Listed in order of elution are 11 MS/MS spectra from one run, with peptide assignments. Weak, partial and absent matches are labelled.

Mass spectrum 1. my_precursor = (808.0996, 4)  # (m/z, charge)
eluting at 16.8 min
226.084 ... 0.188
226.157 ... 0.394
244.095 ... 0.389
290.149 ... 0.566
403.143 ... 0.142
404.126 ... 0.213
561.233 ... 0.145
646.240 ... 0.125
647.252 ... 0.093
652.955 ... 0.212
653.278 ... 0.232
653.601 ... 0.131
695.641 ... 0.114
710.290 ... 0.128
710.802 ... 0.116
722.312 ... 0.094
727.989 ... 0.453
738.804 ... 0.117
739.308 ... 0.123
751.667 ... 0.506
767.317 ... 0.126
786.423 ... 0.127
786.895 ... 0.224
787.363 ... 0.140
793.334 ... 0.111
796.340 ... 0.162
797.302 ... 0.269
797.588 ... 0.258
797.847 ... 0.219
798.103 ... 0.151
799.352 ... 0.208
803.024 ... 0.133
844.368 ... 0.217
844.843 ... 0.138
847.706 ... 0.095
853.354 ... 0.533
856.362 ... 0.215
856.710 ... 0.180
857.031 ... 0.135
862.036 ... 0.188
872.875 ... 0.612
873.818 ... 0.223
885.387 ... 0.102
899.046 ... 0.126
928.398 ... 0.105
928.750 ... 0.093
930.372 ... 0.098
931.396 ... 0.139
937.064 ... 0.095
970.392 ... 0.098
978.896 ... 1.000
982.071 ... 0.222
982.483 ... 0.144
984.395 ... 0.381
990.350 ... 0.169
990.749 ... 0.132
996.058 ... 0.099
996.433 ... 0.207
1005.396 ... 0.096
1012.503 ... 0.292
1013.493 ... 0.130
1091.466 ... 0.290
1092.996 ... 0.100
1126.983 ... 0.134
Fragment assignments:
y2 +DR: 290.149
y6: 739.308
y7 +G: 796.340
y8 +G: 853.354
y9 +M: 984.395
y10^2+ +H: 561.233
y14^2+: 710.290
y15^2+ +G: 738.804
y16^2+ +G: 767.317
y18^2+ +PG: 844.368
y19^2+ +G: 872.875
y20^2+ +D: 930.372
y21^2+ +P: 978.896
y26^3+: 862.036
b2 +NE: 244.095
b3 +C(+57.02): 404.126
b5 +NQ: 646.240
b8 +C(+57.02)KA: 1005.396
y21-NH3^2+: 970.392
b2-H2O: 226.084
int. C(+57.02)NQ: 403.143
Top hit: NEC(+57.02)NQC(+57.02)KAPK(+43.01)PDGPGGGPGGSHMGGNYGDDR
Certainty: leaning, 70%
Other candidates: NEC(+57.02)NQC(+57.02)K(+43.01)APKPDGPGGGPGGSHMGGNYGDDR [doubtful, 20%]; something else [doubtful, 10%]
The doubt is over which residue is modified.
Source protein: RNA-binding protein FUS (FUS, P35637) | Neutral mass: 3228.369 Da

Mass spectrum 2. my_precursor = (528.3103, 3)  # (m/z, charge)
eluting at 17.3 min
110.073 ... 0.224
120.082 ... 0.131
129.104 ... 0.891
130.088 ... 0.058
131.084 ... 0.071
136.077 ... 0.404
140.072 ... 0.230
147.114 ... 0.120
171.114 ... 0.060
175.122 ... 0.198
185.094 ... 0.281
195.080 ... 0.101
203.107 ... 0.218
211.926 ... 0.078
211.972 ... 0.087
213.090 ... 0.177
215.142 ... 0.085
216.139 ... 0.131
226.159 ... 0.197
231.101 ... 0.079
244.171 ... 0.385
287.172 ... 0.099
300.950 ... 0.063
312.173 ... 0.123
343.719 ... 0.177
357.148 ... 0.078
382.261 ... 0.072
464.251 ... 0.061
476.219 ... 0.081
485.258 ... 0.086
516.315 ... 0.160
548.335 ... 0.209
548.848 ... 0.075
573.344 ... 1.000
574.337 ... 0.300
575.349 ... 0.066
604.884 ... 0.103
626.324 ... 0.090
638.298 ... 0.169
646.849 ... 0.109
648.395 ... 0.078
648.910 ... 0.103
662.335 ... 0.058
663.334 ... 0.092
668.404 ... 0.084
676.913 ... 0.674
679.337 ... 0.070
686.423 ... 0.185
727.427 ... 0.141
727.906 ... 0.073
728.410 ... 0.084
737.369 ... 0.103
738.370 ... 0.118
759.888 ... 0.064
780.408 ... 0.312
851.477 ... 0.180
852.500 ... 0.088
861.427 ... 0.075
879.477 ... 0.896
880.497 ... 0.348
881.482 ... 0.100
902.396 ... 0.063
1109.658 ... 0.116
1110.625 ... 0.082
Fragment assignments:
y1 +K: 147.114
y2 +P: 244.171
y5 +GSK: 516.315
y6 +G: 573.344
y6^2+: 287.172
y7 +I: 686.423
y7^2+: 343.719
y11^2+: 548.335
y12^2+ +I: 604.884
y13^2+ +S: 648.395
y14^2+ +G: 676.913
y15^2+ +T: 727.427
b2 +ET: 231.101
y1-H2O: 129.104
y1-NH3: 130.088
y7-H2O: 668.404
b2-H2O: 213.090
b4-H2O: 357.148
b6-H2O: 626.324
b8-H2O: 780.408
b9-H2O: 879.477
a2: 203.107
int. IG: 171.114
Top hit: ETGSIRPGVIGGSKPK
Certainty: confident, 99%
Other candidates: n/a
Chemical formula: C68H119N21O22 | Theoretical neutral mass: 1581.8839 Da | Matched intensity: 54% | Source protein: Paired box protein Pax-8 (PAX8, Q06710) | Neutral mass: 1581.909 Da

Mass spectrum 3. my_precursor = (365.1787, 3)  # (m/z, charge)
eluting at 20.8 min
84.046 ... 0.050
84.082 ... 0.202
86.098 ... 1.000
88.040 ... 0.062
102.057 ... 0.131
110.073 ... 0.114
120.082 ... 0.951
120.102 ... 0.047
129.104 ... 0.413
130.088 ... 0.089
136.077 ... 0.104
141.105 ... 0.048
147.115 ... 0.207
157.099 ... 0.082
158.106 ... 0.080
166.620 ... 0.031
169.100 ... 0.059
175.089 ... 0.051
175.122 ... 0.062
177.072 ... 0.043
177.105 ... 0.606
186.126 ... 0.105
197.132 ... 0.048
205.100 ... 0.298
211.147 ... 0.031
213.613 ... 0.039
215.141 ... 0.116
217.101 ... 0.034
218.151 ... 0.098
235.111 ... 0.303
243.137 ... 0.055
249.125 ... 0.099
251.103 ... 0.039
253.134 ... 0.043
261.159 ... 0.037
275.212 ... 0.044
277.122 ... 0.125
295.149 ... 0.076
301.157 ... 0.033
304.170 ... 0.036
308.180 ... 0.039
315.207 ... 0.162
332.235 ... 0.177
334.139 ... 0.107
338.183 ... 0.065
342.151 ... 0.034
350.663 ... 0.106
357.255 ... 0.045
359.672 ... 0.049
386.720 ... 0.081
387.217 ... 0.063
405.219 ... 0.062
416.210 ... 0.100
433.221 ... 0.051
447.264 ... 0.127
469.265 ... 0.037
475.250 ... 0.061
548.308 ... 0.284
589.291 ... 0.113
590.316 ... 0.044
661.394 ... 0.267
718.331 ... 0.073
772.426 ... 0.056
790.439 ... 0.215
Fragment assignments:
y1 +R: 175.122
y2 +Y: 338.183
y3 +H: 475.250
y4 +N: 589.291
y4^2+: 295.149
y5 +E: 718.331
y5^2+: 359.672
y6^2+ +L: 416.210
y5-H2O^2+: 350.663
a1: 88.040
a2: 235.111
imm E-H2O: 84.046
imm L/I: 86.098
imm E: 102.057
imm H: 110.073
imm F: 120.082
imm Y: 136.077
Top hit: DFLENHYR
Certainty: fairly confident, 85%
Other candidates: something else [doubtful, 15%]
Chemical formula: C49H68N14O15 | Theoretical neutral mass: 1092.4989 Da | Matched intensity: 40% | Source protein: Complement C3 (C3, Q2UVX4) | Neutral mass: 1092.514 Da

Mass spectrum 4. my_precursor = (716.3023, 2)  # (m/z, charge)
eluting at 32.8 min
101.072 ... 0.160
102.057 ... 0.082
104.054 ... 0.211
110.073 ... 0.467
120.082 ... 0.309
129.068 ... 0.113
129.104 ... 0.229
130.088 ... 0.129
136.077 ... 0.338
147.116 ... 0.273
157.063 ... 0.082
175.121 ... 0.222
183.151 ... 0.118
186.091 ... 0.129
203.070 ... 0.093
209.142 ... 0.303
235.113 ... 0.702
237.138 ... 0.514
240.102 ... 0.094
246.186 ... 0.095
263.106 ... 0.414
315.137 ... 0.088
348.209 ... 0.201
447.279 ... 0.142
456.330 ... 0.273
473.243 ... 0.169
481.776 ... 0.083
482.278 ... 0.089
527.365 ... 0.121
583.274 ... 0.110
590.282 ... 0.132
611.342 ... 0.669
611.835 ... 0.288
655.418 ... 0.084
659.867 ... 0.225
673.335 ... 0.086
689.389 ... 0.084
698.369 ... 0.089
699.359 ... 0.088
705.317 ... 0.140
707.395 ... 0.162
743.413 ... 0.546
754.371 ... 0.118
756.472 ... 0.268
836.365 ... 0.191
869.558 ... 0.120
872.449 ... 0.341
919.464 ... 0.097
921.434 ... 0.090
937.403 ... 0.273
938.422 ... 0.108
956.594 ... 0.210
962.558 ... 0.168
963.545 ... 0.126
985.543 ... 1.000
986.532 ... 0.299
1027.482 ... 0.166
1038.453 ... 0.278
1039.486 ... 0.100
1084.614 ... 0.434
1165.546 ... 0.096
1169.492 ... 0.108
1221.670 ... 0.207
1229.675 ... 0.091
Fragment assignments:
y1 +K: 147.116
y5: 590.282
y6 +D: 705.317
y7 +M: 836.365
y8 +T: 937.403
y9 +T: 1038.453
y10 +M: 1169.492
b2 +DF: 263.106
y1-H2O: 129.104
y1-NH3: 130.088
a2: 235.113
imm E: 102.057
imm M: 104.054
imm F: 120.082
Top hit: DFMTTMDANEEK
Certainty: confident, 99%
Other candidates: n/a
Chemical formula: C58H90N14O24S2 | Theoretical neutral mass: 1430.5694 Da | Matched intensity: 25% | Source protein: Spectrin beta chain, non-erythrocytic 1 (SPTBN1, Q01082) | Neutral mass: 1430.590 Da

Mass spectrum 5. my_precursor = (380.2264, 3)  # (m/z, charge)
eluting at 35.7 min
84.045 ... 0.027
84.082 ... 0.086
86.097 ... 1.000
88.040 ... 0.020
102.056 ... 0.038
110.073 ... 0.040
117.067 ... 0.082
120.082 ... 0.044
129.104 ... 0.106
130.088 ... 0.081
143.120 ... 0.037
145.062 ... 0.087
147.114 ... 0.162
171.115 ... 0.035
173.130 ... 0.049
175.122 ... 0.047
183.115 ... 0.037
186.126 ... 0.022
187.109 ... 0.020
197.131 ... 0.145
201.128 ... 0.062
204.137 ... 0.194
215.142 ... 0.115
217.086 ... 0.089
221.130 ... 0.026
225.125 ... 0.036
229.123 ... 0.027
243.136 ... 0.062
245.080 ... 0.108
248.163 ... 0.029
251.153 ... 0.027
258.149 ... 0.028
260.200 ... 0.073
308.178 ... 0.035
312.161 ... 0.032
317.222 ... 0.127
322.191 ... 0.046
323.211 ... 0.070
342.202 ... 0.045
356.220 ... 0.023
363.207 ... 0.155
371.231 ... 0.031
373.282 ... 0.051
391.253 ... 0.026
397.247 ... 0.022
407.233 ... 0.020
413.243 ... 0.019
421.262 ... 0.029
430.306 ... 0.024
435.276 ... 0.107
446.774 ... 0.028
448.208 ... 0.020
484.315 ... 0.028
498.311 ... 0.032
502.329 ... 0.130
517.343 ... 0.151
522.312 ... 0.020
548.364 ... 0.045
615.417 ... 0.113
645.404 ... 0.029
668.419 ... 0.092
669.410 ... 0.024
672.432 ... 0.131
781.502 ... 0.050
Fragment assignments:
y1 +K: 147.114
y2 +T: 248.163
y4 +HL: 498.311
y6 +GI: 668.419
y7 +L: 781.502
y7^2+: 391.253
b2 +LD: 229.123
y1-H2O: 129.104
y1-NH3: 130.088
y8-H2O^2+: 446.774
a2: 201.128
int. GIH: 308.178
int. ELGI: 413.243
int. LGIH: 421.262
imm E-H2O: 84.045
imm K-NH3: 84.082
imm L/I: 86.097
imm D: 88.040
imm E: 102.056
imm H: 110.073
Top hit: LDELGIHLTK
Certainty: fairly confident, 85%
Other candidates: something else [doubtful, 15%]
Chemical formula: C51H87N13O16 | Theoretical neutral mass: 1137.6394 Da | Matched intensity: 41% | Source protein: 116 kDa U5 small nuclear ribonucleoprotein component (EFTUD2, Q15029) | Neutral mass: 1137.657 Da

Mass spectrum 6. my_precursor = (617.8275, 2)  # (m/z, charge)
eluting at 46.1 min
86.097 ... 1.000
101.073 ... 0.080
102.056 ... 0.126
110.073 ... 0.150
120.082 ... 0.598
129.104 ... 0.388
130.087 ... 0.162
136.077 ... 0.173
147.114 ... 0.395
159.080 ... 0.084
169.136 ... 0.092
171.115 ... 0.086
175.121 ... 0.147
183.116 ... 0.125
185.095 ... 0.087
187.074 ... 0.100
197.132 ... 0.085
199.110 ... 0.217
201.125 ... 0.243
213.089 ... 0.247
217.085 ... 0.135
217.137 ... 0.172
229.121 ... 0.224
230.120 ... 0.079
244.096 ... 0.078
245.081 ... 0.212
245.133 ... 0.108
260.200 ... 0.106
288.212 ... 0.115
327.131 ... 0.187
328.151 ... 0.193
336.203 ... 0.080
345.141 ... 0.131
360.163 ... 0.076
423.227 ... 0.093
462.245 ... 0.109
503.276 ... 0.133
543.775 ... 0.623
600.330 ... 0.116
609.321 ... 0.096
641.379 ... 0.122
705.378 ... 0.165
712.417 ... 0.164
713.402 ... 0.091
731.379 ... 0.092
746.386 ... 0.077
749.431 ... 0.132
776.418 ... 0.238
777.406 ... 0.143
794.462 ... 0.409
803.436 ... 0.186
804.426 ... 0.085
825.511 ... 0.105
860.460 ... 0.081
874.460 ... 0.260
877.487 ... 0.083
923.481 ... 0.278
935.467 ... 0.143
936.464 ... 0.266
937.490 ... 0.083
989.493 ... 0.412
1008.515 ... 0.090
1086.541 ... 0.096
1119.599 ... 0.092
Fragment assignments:
y1 +K: 147.114
y3 +FE: 423.227
y6 +VQV: 749.431
y7 +Q: 877.487
y9 +EI: 1119.599
b2 +DE: 245.081
y1-H2O: 129.104
y1-NH3: 130.087
y7-NH3: 860.460
a2: 217.085
prec-NH3^2+: 609.321
imm L/I: 86.097
imm Q: 101.073
imm E: 102.056
imm F: 120.082
Top hit: DEIQVQVFEK
Certainty: fairly confident, 85%
Other candidates: something else [doubtful, 15%]
Chemical formula: C55H87N13O19 | Theoretical neutral mass: 1233.6241 Da | Matched intensity: 32% | Source protein: Nuclear pore membrane glycoprotein 210 (NUP210, Q8TEM1) | Neutral mass: 1233.640 Da

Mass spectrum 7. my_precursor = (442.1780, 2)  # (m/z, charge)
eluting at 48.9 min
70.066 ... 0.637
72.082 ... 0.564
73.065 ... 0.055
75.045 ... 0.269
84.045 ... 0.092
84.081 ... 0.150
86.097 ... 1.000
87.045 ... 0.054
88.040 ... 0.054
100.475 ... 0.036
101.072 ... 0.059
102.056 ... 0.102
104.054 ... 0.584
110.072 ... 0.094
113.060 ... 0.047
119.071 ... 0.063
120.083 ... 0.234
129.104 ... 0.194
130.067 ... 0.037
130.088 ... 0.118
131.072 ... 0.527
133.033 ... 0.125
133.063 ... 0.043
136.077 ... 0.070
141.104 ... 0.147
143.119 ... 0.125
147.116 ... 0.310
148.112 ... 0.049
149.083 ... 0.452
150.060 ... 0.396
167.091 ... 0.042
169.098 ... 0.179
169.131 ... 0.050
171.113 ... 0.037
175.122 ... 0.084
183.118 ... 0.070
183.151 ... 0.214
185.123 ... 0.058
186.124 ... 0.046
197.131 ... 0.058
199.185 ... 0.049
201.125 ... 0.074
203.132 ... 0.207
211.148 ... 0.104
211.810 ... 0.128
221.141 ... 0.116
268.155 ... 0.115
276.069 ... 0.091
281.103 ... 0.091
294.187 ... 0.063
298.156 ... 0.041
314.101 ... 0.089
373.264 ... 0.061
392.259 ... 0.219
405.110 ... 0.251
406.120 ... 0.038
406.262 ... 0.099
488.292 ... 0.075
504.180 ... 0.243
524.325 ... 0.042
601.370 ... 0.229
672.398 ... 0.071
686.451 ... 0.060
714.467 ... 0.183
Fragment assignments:
y1 +M: 150.060
y2 +M: 281.103
b2 +DC(+57.02): 276.069
b3 +E: 405.110
b4 +V: 504.180
a1: 88.040
imm V: 72.082
imm E-H2O: 84.045
imm E: 102.056
imm M: 104.054
Top hit: DC(+57.02)EVVMM
Certainty: tentative, 50%
Other candidates: something else [tentative, 50%]
Neutral mass: 882.341 Da

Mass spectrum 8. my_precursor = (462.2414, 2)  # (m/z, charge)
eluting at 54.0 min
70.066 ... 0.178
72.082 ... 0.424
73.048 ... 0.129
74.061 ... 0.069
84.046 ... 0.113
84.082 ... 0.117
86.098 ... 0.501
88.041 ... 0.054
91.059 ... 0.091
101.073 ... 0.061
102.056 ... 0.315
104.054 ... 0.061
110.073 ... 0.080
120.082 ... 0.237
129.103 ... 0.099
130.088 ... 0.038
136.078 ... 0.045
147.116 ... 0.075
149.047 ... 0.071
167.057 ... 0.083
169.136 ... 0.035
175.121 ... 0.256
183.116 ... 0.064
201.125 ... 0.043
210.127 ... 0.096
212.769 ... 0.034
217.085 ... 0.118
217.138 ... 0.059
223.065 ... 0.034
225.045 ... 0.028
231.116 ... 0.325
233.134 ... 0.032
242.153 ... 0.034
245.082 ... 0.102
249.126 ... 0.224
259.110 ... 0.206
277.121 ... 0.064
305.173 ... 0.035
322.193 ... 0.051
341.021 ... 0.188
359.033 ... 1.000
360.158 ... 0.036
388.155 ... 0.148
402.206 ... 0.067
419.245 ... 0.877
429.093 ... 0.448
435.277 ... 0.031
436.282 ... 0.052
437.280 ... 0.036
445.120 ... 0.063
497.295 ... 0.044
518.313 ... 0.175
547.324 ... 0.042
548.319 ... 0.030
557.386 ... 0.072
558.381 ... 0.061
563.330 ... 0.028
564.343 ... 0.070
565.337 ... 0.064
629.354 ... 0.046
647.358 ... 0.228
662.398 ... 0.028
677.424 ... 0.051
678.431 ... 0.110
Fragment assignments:
y1 +R: 175.121
y2 +F: 322.193
y3 +P: 419.245
y4 +V: 518.313
y5 +E: 647.358
b2 +EF: 277.121
y5-H2O: 629.354
b2-H2O: 259.110
b3-H2O: 388.155
a1: 102.056
a2: 249.126
imm P: 70.066
imm V: 72.082
imm E-H2O: 84.046
imm F: 120.082
Top hit: EFEVPFR
Certainty: confident, 99%
Other candidates: n/a
Chemical formula: C44H62N10O12 | Theoretical neutral mass: 922.4549 Da | Matched intensity: 41% | Source protein: FACT complex subunit SPT16 (SUPT16H, Q9Y5B9) | Neutral mass: 922.468 Da

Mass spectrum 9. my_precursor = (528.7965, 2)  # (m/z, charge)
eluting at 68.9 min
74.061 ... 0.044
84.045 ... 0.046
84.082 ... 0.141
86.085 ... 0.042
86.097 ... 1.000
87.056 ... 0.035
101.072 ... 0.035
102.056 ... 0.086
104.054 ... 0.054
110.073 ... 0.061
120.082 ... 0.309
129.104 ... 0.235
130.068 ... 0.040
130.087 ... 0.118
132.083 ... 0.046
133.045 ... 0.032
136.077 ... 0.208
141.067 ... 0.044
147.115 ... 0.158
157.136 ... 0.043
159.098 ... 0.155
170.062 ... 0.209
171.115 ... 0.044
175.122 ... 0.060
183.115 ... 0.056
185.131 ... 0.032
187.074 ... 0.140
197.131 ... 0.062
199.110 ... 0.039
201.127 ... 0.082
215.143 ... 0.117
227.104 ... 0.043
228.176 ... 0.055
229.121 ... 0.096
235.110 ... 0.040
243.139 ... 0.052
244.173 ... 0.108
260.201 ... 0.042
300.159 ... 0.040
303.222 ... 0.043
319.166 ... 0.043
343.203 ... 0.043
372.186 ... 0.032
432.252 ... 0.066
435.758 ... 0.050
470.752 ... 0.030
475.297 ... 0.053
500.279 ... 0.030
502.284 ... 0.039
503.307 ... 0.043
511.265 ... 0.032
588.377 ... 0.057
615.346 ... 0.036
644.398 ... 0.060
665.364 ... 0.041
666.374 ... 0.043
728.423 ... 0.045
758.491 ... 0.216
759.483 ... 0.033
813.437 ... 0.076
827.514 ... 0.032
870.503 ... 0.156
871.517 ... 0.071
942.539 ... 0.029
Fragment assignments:
y1 +K: 147.115
y3 +GD: 319.166
y4 +I: 432.252
y6 +LV: 644.398
y8 +PE: 870.503
y8^2+: 435.758
y1-H2O: 129.104
y1-NH3: 130.087
imm E-H2O: 84.045
imm K-NH3: 84.082
imm L/I: 86.097
imm E: 102.056
Top hit: WPELVIGDK
Certainty: leaning, 80%
Other candidates: something else [doubtful, 20%]
Neutral mass: 1055.578 Da

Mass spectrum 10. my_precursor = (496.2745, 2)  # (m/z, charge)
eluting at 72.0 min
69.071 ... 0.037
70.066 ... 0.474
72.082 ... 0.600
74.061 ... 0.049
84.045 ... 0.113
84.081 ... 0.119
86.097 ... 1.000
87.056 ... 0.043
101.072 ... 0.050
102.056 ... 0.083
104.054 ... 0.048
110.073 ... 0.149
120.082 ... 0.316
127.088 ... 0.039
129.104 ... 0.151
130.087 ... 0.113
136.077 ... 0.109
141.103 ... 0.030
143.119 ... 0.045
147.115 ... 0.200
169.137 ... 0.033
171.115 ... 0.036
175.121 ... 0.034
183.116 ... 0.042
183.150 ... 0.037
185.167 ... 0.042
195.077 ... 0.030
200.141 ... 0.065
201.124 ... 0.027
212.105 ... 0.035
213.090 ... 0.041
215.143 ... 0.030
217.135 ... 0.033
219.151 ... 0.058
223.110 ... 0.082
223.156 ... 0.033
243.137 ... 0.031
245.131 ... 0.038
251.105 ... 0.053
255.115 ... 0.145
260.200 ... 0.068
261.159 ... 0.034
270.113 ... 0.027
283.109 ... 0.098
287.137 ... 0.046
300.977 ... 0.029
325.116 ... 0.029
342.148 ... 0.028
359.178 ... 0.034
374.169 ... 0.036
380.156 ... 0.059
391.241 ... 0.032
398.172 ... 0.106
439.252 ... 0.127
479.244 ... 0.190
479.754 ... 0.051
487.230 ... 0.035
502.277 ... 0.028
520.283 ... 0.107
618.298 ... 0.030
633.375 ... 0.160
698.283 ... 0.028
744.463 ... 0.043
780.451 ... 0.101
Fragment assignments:
y1 +K: 147.115
y2 +I: 260.200
y3 +M: 391.241
y4 +E: 520.283
y5 +L: 633.375
y6 +F: 780.451
y7^2+ +P: 439.252
b2 +NP: 212.105
b3 +F: 359.178
y1-H2O: 129.104
y1-NH3: 130.087
y4-H2O: 502.277
b2-NH3: 195.077
b3-NH3: 342.148
a1: 87.056
int. LE-CO: 215.143
int. PF-CO: 217.135
int. LE: 243.137
int. PF: 245.131
imm P: 70.066
imm E-H2O: 84.045
imm K-NH3: 84.081
imm L/I: 86.097
imm E: 102.056
imm M: 104.054
imm F: 120.082
Top hit: NPFLEMIK
Certainty: confident, 99%
Other candidates: n/a
Chemical formula: C46H74N10O12S | Theoretical neutral mass: 990.5208 Da | Matched intensity: 57% | Source protein: Sister chromatid cohesion protein PDS5 homolog B (PDS5B, Q9NTI5) | Neutral mass: 990.534 Da

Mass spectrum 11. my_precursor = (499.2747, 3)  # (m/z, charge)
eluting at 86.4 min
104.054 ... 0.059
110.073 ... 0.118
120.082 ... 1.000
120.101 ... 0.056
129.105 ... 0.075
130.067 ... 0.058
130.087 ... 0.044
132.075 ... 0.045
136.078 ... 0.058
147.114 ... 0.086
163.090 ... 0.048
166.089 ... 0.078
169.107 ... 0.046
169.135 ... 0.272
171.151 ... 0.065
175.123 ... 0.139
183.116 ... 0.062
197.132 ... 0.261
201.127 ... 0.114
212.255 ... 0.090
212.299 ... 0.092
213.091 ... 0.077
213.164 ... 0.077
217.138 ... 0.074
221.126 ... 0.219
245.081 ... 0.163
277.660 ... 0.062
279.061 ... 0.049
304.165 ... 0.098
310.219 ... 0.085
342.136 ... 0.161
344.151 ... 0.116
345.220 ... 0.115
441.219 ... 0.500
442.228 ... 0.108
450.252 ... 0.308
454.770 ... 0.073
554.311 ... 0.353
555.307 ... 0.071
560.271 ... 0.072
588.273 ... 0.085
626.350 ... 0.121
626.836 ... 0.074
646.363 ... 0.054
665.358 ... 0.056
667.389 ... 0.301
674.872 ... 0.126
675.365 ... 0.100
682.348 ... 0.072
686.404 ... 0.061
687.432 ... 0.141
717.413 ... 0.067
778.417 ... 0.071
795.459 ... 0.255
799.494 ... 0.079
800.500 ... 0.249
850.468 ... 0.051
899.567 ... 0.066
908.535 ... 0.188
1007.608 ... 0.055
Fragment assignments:
y1 +R: 175.123
y2 +E: 304.165
y3 +H: 441.219
y4 +I: 554.311
y4^2+: 277.660
y5 +L: 667.389
y6 +Q: 795.459
y7 +L: 908.535
y7^2+: 454.770
y8 +V: 1007.608
y10^2+ +DE: 626.350
y11^2+ +P: 674.872
y11^3+: 450.252
b5: 588.273
y6-NH3: 778.417
a2: 217.138
int. PD: 213.091
int. DE: 245.081
int. PDE: 342.136
int. DEV: 344.151
int. PDEVLQ: 682.348
imm H: 110.073
imm F: 120.082
Top hit: FPDEVLQLIHER
Certainty: confident, 99%
Other candidates: n/a
Chemical formula: C68H106N18O20 | Theoretical neutral mass: 1494.7831 Da | Matched intensity: 57% | Source protein: Mitochondrial tRNA methylthiotransferase CDK5RAP1 (CDK5RAP1, Q96SZ6) | Neutral mass: 1494.802 Da

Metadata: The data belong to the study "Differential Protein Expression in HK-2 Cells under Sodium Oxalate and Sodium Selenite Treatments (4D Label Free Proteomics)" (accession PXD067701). The sample analysed here came from Homo sapiens. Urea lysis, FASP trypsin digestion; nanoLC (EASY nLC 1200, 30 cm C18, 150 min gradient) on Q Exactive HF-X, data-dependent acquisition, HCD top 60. Experimental condition: strain: HK-2; material: cells; treatment: sodium oxalate. Digestion protease: trypsin. The technique used to fragment the peptides was HCD.